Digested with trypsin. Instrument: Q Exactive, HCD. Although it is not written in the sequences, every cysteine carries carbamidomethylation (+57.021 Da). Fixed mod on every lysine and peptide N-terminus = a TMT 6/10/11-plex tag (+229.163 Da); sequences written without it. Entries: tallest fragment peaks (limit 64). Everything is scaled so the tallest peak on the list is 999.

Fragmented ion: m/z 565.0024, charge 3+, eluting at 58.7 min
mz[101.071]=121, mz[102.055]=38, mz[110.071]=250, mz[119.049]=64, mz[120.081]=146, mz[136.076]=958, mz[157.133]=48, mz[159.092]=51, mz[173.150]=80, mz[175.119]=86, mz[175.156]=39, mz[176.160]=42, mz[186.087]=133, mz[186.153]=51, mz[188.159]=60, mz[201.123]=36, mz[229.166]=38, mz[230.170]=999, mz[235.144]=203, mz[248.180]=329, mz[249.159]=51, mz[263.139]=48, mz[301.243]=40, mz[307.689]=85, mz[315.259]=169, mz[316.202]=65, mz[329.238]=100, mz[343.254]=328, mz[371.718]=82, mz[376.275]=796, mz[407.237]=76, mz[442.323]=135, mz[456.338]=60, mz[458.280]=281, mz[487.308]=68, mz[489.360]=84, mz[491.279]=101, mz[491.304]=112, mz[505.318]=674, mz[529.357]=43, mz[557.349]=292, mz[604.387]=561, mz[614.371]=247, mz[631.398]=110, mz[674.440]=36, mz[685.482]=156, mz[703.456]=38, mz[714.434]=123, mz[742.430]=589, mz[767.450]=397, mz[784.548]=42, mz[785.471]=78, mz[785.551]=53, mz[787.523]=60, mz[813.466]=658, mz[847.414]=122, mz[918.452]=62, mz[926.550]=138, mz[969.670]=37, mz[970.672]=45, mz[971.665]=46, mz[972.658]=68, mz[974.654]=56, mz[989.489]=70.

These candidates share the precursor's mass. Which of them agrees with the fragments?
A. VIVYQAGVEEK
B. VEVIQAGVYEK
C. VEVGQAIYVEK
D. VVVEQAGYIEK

C: VEVGQAIYVEK.

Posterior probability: 99%
Ion assignments: whole tag (230.170), imm. Y (136.076), y1 (376.275), y2 (505.318), b6 (813.466), b5 (742.430), y3 (604.387), y4 (767.450), b3 (557.349), b2 (458.280), b4 (614.371), YV-CO internal (235.144), b7 (926.550), GQ internal (186.087), a5 (714.434), imm. Q (101.071), b1 (329.238), a6 (785.471), y2-H2O (487.308), YV internal (263.139), a3 (529.357), a1 (301.243), imm. E (102.055)